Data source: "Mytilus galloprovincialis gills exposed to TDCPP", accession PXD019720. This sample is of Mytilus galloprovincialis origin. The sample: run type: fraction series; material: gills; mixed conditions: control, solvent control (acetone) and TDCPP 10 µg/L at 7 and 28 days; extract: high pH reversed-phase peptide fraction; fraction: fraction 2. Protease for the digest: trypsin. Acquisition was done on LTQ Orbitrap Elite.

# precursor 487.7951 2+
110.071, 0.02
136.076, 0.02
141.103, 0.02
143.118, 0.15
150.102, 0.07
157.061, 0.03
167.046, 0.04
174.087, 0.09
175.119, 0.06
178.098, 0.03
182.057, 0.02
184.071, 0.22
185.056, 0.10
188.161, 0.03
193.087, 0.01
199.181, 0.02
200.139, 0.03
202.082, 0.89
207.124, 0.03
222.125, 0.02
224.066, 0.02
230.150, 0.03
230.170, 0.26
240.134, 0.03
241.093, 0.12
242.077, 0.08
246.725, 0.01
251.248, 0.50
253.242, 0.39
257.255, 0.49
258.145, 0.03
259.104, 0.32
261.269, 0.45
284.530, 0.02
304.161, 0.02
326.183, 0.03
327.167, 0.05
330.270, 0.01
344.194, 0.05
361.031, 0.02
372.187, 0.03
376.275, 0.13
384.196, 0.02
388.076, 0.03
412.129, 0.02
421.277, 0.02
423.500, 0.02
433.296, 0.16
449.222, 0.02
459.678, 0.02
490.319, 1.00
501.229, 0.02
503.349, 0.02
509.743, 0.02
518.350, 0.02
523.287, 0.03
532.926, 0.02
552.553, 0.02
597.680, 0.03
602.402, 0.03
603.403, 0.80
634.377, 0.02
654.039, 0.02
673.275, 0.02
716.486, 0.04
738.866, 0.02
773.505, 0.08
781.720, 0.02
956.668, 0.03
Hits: {"NSGIIGGK(+229.16)": 0.99}
Mods: a TMT 6/10/11-plex tag on K8
Molecular formula: C39[13C]4H76N11[15N]O13
Monoisotopic mass: 973.5759 Da
Matched intensity: 59%
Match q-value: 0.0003
Neutral mass: 973.576 Da
Interpreted peaks: {"376.28": "y1", "433.30": "y2", "490.32": "y3", "603.40": "y4", "716.49": "y5", "773.51": "y6", "202.08": "b2", "259.10": "b3", "372.19": "b4", "184.07": "b2-H2O", "185.06": "b2-NH3", "241.09": "b3-H2O", "242.08": "b3-NH3", "174.09": "a2", "344.19": "a4", "240.13": "internal-SGI-H2O", "258.15": "internal-SGI", "230.17": "cleaved tag"}